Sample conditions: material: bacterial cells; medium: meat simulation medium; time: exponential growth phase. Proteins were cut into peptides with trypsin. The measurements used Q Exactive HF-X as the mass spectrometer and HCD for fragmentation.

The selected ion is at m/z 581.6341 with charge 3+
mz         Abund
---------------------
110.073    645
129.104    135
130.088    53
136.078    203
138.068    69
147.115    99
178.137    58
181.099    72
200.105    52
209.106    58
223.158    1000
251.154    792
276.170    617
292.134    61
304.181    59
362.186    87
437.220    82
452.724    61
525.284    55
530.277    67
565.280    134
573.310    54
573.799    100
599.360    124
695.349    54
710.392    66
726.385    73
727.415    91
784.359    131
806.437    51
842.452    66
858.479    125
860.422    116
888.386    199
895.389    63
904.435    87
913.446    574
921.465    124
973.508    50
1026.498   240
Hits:
* YQAAHHQLVASAM[+15.9949]ATK - 60%
* none of these - 40%
Fragment assignments: 110.073 imm(H), 130.088 y1-NH3, 136.078 imm(Y), 147.115 y1, 292.134 b2, 695.349 y7, 726.385 y14++